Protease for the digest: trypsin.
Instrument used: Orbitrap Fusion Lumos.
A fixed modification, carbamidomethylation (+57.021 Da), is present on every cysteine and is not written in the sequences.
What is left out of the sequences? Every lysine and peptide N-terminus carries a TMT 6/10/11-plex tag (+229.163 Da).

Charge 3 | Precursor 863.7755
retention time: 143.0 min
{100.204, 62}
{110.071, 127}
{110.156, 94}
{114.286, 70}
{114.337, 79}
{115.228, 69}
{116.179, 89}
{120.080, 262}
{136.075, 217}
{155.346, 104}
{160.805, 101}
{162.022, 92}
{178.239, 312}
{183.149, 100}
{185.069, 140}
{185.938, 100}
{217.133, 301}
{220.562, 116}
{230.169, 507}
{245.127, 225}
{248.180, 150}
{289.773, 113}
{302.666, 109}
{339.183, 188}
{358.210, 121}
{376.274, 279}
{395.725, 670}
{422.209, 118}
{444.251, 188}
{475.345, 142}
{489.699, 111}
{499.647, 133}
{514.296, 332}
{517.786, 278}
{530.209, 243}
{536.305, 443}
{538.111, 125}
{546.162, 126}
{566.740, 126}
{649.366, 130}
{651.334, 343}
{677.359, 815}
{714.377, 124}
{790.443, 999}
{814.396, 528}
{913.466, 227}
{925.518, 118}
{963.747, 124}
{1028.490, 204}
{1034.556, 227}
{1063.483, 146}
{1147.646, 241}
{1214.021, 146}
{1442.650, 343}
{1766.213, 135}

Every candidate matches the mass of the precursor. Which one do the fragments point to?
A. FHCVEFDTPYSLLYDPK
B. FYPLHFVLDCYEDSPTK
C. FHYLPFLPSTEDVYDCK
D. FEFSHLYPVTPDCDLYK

Candidate C: FHYLPFLPSTEDVYDCK. b and y ions matched in the spectrum: 2 for A, 4 for B, 16 for C and 1 for D.

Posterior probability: 0.99
Annotated peaks: 376.27 = y1, 536.31 = y2, 651.33 = y3, 814.40 = y4, 913.47 = y5, 1028.49 = y6, 1442.65 = y10, 514.30 = b2, 677.36 = b3, 339.18 = b3++, 790.44 = b4, 395.73 = b4++, 444.25 = b5++, 1034.56 = b6, 517.79 = b6++, 1147.65 = b7, 649.37 = a3, 217.13 = int PF-CO, 245.13 = int PF, 358.21 = int LPF, 530.21 = int PSTED, 110.07 = immonium H, 120.08 = immonium F, 136.08 = immonium Y, 230.17 = intact tag